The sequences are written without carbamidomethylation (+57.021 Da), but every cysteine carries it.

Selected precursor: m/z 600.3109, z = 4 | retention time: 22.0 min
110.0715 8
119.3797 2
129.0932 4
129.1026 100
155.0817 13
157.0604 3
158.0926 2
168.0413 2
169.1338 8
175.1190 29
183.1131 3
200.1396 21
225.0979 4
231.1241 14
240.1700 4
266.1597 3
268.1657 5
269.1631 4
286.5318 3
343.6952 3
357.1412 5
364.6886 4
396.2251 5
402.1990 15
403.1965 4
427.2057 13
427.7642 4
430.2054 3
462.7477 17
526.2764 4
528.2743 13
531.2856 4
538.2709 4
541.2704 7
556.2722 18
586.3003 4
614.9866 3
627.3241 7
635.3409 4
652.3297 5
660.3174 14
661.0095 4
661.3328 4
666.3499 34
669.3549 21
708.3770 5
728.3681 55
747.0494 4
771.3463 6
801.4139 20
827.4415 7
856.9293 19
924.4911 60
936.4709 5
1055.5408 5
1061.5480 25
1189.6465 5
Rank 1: AKSDPGIQSTSHKHPVTTVHDR, 99%
Molecular formula: C101H164N34O34
Error: -0.2 ppm
Explained intensity: 66%
Cleavages seen: 14 of 21
Protein: Uncharacterized protein C9orf43 (C9orf43, Q8TAL5)
Order not shown by the fragments: A1-K2, S3-D4, P5-G6, S9-H12, H20-D21
Explained peaks: 110.07: imm(H); 155.08: internal PG; 158.09: y1-NH3; 175.12: y1; 183.11: b2-NH3; 200.14: b2; 225.10: internal SH; 266.16: internal HK; 268.17: internal PGI; 269.16: b3-H2O; 357.14: internal SDPG; 364.69: y6^2; 396.23: internal PGIQ; 402.20: b4; 427.21: y3; 462.75: y8^2; 526.28: y4; 531.29: y9^2; 538.27: b6-H2O; 556.27: b6; 614.99: y16^3; 627.32: y5; 652.33: b7-NH3; 666.35: y18^3; 669.35: b7; 728.37: y6; 801.41: y14^2; 827.44: y7; 856.93: y15-NH3^2; 924.49: y8; 1061.55: y9; 1189.65: y10

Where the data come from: Sample origin: Homo sapiens. Protein cleavage by trypsin. Spectra were acquired by HCD fragmentation.